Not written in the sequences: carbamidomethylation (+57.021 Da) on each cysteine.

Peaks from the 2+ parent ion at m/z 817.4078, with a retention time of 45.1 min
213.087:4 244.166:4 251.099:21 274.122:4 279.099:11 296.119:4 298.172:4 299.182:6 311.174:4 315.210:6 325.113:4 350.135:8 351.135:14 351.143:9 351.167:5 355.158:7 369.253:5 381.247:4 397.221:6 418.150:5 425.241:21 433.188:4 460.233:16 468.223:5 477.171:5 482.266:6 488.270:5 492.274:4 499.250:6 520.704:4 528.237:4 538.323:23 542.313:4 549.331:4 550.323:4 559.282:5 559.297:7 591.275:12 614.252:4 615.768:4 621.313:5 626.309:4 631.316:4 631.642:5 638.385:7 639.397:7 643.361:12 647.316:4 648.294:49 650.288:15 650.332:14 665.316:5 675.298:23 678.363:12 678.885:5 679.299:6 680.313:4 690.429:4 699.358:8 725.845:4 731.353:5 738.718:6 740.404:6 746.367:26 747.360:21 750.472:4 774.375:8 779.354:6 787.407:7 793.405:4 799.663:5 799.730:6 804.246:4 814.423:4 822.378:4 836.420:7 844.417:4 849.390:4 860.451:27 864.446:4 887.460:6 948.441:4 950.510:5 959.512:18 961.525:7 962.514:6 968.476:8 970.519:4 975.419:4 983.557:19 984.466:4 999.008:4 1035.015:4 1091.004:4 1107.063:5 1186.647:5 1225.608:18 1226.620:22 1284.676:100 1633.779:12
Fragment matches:
a(2): 251.099
b(2): 279.099
b(3): 350.135
int. PDIV: 425.241
y(4): 460.233
int. PDIVL: 538.323
y(5): 591.275
y(6): 648.294
b(6): 675.298
y(13)(2+): 678.363
a(7): 746.367
y(7): 747.360
b(7): 774.375
y(8): 860.451
b(8): 887.460
y(9): 959.512
y(12): 1284.676
ID: DYAPDIVLVGMGMPR
Reliability: confident
PTMs: none
Monoisotopic mass: 1632.8004 Da
Precursor mass error: +0.4 ppm
Matched intensity: 45%
Bond coverage: 8 of 14
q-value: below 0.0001
Observed mass: 1632.801 Da

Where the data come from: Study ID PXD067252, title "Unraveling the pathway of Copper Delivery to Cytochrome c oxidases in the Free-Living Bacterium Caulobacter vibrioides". Sample from Caulobacter vibrioides NA1000. Conditions of this sample: strain: NA1000; material: whole cells. The peptides come from proteins digested with trypsin. Source instrument: timsTOF Pro.